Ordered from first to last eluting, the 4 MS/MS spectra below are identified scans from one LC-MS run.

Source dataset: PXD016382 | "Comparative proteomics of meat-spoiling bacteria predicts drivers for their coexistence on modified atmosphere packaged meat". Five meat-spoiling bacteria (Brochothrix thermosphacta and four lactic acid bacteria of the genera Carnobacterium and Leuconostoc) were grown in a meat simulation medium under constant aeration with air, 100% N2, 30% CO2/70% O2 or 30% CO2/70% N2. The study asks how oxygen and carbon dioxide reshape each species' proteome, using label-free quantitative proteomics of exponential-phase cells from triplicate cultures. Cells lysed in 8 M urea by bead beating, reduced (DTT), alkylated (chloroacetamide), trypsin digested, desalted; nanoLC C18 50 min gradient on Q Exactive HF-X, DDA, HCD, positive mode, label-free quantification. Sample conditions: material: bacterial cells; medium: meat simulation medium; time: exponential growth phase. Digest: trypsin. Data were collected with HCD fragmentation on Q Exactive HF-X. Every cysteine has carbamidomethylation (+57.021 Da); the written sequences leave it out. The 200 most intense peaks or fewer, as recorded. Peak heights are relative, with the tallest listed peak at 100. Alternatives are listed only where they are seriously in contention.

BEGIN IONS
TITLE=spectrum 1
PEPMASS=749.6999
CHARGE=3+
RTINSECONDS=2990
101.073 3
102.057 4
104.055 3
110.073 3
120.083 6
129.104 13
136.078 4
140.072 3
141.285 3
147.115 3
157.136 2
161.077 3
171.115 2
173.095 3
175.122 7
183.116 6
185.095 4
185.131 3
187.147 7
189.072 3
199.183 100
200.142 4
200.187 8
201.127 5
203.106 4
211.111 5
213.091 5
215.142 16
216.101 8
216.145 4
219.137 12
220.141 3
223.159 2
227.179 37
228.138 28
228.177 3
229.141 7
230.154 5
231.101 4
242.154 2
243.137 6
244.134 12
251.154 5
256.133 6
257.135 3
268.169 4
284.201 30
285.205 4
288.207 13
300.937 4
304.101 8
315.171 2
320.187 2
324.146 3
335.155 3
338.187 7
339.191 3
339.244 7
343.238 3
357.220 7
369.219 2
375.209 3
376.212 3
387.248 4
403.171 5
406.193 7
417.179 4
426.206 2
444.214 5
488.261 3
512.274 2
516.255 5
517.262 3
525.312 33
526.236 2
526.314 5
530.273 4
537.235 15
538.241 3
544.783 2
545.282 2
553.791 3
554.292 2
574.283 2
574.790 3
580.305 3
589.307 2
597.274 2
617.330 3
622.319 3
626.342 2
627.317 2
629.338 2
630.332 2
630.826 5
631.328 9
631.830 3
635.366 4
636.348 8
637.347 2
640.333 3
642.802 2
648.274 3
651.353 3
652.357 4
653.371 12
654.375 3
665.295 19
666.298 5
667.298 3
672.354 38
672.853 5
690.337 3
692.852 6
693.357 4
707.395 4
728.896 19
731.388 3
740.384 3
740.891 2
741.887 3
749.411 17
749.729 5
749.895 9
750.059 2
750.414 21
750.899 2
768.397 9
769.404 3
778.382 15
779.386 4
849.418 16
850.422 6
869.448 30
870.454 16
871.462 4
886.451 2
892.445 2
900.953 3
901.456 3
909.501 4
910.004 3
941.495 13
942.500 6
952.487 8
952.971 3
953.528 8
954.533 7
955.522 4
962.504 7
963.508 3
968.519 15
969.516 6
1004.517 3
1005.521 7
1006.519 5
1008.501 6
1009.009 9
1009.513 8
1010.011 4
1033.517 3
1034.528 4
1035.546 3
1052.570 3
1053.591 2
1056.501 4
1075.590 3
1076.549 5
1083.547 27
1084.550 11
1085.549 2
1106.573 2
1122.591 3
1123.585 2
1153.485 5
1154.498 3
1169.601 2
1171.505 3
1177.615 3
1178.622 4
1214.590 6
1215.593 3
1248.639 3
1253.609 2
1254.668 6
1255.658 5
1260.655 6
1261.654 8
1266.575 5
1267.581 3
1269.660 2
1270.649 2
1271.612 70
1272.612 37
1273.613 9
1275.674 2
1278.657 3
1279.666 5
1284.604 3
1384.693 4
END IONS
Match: ETSQEATSHAEILAIQMACR via the M+1 peak
Chance of being right: 90%
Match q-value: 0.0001; Order not fixed by the main ion series: E1-T2, S3-Q4, E5-H9, A10-E11
Marked peaks:
665.295,y(5)
849.418,y(7)
778.382,y(6)
537.235,y(4)
1009.009,y(18)++ isotope
1009.513,y(18)++ 2nd isotope
406.193,y(3)
962.504,y(8)
175.122,y(1)
1008.501,y(18)++
850.422,y(7) isotope
666.298,y(5) isotope
1266.575,b(12)-H2O
1153.485,b(11)-H2O
213.091,b(2)-H2O
779.386,y(6) isotope
1010.011,y(18)++ 3rd isotope
231.101,b(2)
102.057,a(1)
203.106,a(2)
963.508,y(8) isotope
1154.498,b(11)-H2O isotope
648.274,y(5)-NH3
901.456,y(16)++ isotope
538.241,y(4) isotope
1171.505,b(11)
110.073,imm H
335.155,y(2)
101.073,imm Q
104.055,imm M
690.337,b(13)-H2O++
1075.590,y(9)
900.953,y(16)++
667.298,y(5) 2nd isotope
1267.581,b(12)-H2O isotope
892.445,y(16)-NH3++
629.338,y(11)-H2O++
642.802,b(12)++
1275.674,y(11)

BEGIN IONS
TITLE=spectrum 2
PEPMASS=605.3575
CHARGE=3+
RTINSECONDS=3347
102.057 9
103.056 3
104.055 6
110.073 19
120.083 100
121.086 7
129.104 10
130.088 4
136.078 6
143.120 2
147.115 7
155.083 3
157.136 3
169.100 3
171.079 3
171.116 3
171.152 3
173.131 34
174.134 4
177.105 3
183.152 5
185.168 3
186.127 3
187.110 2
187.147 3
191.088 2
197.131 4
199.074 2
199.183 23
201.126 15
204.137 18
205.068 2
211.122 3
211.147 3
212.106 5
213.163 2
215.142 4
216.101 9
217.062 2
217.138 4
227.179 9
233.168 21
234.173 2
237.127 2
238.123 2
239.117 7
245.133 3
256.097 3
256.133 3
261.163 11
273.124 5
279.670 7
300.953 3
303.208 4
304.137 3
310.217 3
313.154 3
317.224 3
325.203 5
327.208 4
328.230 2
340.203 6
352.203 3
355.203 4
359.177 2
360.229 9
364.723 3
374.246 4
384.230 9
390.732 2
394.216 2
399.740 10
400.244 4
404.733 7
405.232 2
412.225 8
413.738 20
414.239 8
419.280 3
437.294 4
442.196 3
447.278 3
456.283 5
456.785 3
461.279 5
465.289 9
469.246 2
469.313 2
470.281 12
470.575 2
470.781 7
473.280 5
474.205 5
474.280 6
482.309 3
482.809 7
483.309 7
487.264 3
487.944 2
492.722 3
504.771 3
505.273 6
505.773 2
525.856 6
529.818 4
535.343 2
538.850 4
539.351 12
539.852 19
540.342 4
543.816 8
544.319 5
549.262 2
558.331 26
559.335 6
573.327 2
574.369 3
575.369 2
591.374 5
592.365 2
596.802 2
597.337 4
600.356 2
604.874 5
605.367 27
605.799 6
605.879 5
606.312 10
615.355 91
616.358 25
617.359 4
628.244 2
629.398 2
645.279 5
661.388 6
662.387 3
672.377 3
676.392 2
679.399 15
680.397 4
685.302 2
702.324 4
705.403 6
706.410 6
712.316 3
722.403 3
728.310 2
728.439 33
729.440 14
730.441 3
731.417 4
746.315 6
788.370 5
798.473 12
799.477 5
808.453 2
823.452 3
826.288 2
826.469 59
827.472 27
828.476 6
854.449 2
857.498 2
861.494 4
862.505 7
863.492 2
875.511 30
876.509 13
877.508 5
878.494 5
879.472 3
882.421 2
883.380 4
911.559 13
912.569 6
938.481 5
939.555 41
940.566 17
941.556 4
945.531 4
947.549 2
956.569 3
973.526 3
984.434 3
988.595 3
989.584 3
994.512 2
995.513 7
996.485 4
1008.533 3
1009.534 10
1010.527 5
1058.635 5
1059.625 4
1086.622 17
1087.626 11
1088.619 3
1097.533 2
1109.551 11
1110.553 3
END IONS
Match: PARPIGSFIFLGPTGVGK
Chance of being right: 99%
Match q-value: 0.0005; Order not fixed by the main ion series: P1-A2, P4-I5
Marked peaks:
120.083,imm F
615.355,y(7)
826.469,b(8)
939.555,b(9)
728.439,y(8)
875.511,y(9)
827.472,b(8) isotope
558.331,y(6)
616.358,y(7) isotope
233.168,int(FI-CO)
413.738,b(8)++
204.137,y(2)
1086.622,b(10)
940.566,b(9) isotope
679.399,b(7)
729.440,y(8) isotope
876.509,y(9) isotope
911.559,a(9)
798.473,a(8)
470.281,b(9)++
261.163,int(FI)
1087.626,b(10) isotope
129.104,y(1)-H2O
360.229,y(4)
414.239,b(8)++ isotope
412.225,int(PTGVG)
543.816,b(10)++
404.733,b(8)-H2O++
279.670,y(6)++
147.115,y(1)
121.086,imm F isotope
470.781,b(9)++ isotope
340.203,b(7)++
661.388,b(7)-H2O
559.335,y(6) isotope
828.476,b(8) 2nd isotope
912.569,a(9) isotope
461.279,y(5)
544.319,b(10)++ isotope
1058.635,a(10)
799.477,a(8) isotope
183.152,int(PI-CO)
877.508,y(9) 2nd isotope
325.203,b(3)
680.397,b(7) isotope
303.208,y(3)
617.359,y(7) 2nd isotope
355.203,int(PIGS)
130.088,y(1)-NH3
186.127,y(2)-H2O
171.116,int(IG)
730.441,y(8) 2nd isotope
313.154,int(GPTG)
211.147,int(PI)
155.083,int(GP)
364.723,y(8)++
256.133,int(GPT)
988.595,y(10)
662.387,b(7)-H2O isotope
169.100,b(2)
187.110,y(2)-NH3
143.120,int(IG-CO)
238.123,int(GPT-H2O)
234.173,int(FI-CO) isotope
405.232,b(8)-H2O++ isotope
857.498,y(9)-H2O
808.453,b(8)-H2O
592.365,b(6)
535.343,b(5)
600.356,b(11)++

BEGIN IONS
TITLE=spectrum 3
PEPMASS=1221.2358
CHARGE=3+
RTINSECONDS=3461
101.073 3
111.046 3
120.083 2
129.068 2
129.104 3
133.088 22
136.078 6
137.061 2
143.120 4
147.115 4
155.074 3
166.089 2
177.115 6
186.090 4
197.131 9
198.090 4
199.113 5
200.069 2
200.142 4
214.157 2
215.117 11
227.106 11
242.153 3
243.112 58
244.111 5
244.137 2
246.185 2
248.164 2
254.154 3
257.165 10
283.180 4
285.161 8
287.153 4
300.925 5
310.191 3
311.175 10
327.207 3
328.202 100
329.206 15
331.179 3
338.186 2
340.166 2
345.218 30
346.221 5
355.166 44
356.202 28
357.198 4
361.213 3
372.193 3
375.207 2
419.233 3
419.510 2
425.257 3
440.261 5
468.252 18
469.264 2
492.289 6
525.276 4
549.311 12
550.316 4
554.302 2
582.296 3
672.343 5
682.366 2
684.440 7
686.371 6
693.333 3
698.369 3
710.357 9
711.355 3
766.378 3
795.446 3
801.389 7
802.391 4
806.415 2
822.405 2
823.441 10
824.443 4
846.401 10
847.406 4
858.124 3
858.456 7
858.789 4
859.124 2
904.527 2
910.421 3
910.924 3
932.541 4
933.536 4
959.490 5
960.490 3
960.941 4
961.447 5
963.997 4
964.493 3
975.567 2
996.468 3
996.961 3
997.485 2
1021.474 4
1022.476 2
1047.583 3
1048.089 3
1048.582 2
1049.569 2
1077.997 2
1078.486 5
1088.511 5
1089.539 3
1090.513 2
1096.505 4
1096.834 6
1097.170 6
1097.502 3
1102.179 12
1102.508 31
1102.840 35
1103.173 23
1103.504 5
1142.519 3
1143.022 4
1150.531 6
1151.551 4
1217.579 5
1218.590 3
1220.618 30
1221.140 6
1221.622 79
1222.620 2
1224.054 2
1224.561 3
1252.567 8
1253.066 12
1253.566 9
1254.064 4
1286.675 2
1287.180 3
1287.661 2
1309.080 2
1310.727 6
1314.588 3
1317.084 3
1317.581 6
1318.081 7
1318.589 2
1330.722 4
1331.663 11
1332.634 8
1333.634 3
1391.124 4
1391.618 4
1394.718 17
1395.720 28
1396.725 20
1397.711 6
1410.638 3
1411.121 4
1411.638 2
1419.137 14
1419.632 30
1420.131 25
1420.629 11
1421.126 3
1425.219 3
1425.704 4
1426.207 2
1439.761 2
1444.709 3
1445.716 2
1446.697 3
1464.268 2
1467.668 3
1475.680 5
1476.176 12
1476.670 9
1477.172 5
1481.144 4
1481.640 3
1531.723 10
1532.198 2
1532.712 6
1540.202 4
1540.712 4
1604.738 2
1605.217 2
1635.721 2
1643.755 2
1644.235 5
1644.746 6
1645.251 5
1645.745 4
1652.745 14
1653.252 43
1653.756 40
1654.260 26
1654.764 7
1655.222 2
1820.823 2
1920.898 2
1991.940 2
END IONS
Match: AGGGIPEQIGFEGYEYATCQSLNEEICHGFPTK via the M+2 peak
Chance of being right: 98%
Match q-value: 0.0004; Order not fixed by the main ion series: A1-G2, P6-E7, G10-F11, C19-Q20, L22-N23
Marked peaks:
328.202,a(5)
243.112,b(4)
355.166,int(PEQ)
1653.252,y(28)++ isotope
1653.756,y(28)++ 2nd isotope
1419.632,y(24)++ isotope
345.218,y(3)
356.202,b(5)
1654.260,y(28)++ 3rd isotope
1420.131,y(24)++ 2nd isotope
468.252,int(IPEQ)
329.206,a(5) isotope
1419.137,y(24)++
1652.745,y(28)++
1476.176,y(25)++ isotope
549.311,y(5)
1253.066,y(21)++ isotope
1420.629,y(24)++ 3rd isotope
215.117,a(4)
846.401,y(7)
823.441,b(9)
1476.670,y(25)++ 2nd isotope
1253.566,y(21)++ 2nd isotope
710.357,b(8)
1252.567,y(21)++
285.161,int(GGGI)
1318.081,y(22)++ 2nd isotope
1317.581,y(22)++ isotope
136.078,imm Y
1644.746,y(28)-NH3++ isotope
686.371,y(6)
492.289,y(4)
1644.235,y(28)-NH3++
959.490,y(8)
1475.680,y(25)++
346.221,y(3) isotope
961.447,y(16)++ isotope
672.343,int(PEQIGF)
1645.251,y(28)-NH3++ 2nd isotope
1217.579,y(10)
1477.172,y(25)++ 3rd isotope
550.316,y(5) isotope
824.443,b(9) isotope
147.115,y(1)
960.941,y(16)++
847.406,y(7) isotope
525.276,int(PEQIG)
1254.064,y(21)++ 3rd isotope
1143.022,y(19)++ isotope
1645.745,y(28)-NH3++ 3rd isotope
186.090,b(3)
960.490,y(8) isotope
910.924,y(15)++ isotope
996.961,y(17)++ isotope
582.296,b(7)
711.355,b(8) isotope
996.468,y(17)++
1142.519,y(19)++
1317.084,y(22)++
693.333,b(8)-NH3
1224.561,y(20)++ isotope
1314.588,y(11)-NH3
795.446,a(9)
910.421,y(15)++
101.073,a(2)
1218.590,y(10) isotope
766.378,y(13)++
1444.709,y(12)
129.104,y(1)-H2O
327.207,y(3)-H2O
1445.716,y(12) isotope
1077.997,y(18)++
1318.589,y(22)++ 3rd isotope
1643.755,y(28)-H2O++
120.083,imm F
129.068,b(2)
248.164,y(2)
554.302,a(7)
1991.940,y(17)
338.186,b(5)-H2O
806.415,b(9)-NH3
682.366,a(8)
1920.898,y(16)
1224.054,y(20)++

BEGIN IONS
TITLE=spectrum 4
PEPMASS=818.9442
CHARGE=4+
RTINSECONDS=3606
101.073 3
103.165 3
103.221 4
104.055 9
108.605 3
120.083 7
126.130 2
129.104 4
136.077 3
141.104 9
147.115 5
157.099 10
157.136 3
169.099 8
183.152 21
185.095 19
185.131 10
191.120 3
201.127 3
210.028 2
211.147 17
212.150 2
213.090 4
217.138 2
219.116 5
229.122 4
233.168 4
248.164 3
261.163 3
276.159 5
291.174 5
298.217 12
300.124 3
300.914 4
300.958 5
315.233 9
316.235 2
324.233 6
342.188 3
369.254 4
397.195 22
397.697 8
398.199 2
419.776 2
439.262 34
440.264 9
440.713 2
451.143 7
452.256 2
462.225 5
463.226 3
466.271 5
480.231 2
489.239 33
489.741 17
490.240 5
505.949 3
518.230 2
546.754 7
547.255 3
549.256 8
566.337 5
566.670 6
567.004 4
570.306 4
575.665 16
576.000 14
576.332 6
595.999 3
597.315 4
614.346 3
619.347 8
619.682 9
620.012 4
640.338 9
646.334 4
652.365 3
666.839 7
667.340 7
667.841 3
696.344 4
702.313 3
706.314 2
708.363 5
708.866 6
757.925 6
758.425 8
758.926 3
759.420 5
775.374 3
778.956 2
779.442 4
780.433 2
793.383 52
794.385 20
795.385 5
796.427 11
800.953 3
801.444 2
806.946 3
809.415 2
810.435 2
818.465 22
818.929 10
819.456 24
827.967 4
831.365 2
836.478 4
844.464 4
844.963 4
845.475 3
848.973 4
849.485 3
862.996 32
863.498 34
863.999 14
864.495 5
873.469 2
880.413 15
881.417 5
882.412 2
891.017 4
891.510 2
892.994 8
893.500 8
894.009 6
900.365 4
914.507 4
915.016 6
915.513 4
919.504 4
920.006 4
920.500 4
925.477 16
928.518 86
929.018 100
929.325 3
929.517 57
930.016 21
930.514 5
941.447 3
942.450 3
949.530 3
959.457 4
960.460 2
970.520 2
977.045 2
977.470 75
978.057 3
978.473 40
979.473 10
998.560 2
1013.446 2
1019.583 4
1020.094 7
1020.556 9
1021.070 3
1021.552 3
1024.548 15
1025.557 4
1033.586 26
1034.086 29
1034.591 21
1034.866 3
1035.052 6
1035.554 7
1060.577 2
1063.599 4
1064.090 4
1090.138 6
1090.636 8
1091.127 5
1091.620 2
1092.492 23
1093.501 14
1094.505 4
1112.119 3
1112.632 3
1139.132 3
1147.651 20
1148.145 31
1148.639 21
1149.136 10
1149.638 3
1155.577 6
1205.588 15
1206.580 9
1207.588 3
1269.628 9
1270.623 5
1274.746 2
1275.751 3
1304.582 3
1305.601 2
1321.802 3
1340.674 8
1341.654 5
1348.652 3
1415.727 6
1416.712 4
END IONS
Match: APSGPVHLNFPLRQPLMPILDPSPFSGEEK via the M+2 peak
Chance of being right: 90%
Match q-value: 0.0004; Order not fixed by the main ion series: A1-P2, S3-H7, L8-N9, F10-Q14, P15-L16, P24-F25, G27-E28
Marked peaks:
929.018,b(17)++ isotope
928.518,b(17)++
977.470,y(9)
929.517,b(17)++ 2nd isotope
793.383,y(7)
978.473,y(9) isotope
439.262,int(PILD)
863.498,b(16)++ isotope
489.239,y(9)++
862.996,b(16)++
1148.145,b(21)++ isotope
1034.086,b(19)++ isotope
1033.586,b(19)++
1092.492,y(10)
397.195,y(7)++
930.016,b(17)++ 3rd isotope
183.152,int(PL-CO)
1034.591,b(19)++ 2nd isotope
1148.639,b(21)++ 2nd isotope
1147.651,b(21)++
794.385,y(7) isotope
185.095,int(PS)
211.147,int(PL)
489.741,y(9)++ isotope
575.665,b(16)+++
880.413,y(8)
1205.588,y(11)
576.000,b(16)+++ isotope
1093.501,y(10) isotope
863.999,b(16)++ 2nd isotope
157.099,int(PS-CO)
1149.136,b(21)++ 3rd isotope
979.473,y(9) 2nd isotope
619.682,b(17)+++ isotope
141.104,a(2)
104.055,imm M
440.264,int(PILD) isotope
549.256,y(5)
169.099,b(2)
1090.636,b(20)++ isotope
758.425,b(14)++ isotope
397.697,y(7)++ isotope
619.347,b(17)+++
120.083,imm F
546.754,y(10)++
324.233,int(PIL)
757.925,b(14)++
1090.138,b(20)++
576.332,b(16)+++ 2nd isotope
1415.727,y(13)
708.866,y(13)++ isotope
708.363,y(13)++
795.385,y(7) 2nd isotope
881.417,y(8) isotope
490.240,y(9)++ 2nd isotope
864.495,b(16)++ 3rd isotope
462.225,y(4)
147.115,y(1)
276.159,y(2)
919.504,b(17)-H2O++
920.006,b(17)-H2O++ isotope
620.012,b(17)+++ 2nd isotope
959.457,y(9)-H2O
920.500,b(17)-H2O++ 2nd isotope
129.104,y(1)-H2O
213.090,int(DP)
229.122,int(LD)
1094.505,y(10) 2nd isotope
646.334,b(7)
758.926,b(14)++ 2nd isotope
300.124,int(DPS)
775.374,y(7)-H2O
101.073,imm Q
342.188,int(PLM)
547.255,y(10)++ isotope
845.475,a(9)
463.226,y(4) isotope
1139.132,b(21)-NH3++
201.127,int(LD-CO)
977.045,b(18)++
518.230,int(PFSGE)
873.469,b(9)
480.231,y(9)-H2O++
398.199,y(7)++ 2nd isotope
440.713,y(8)++
212.150,int(PL) isotope
960.460,y(9)-H2O isotope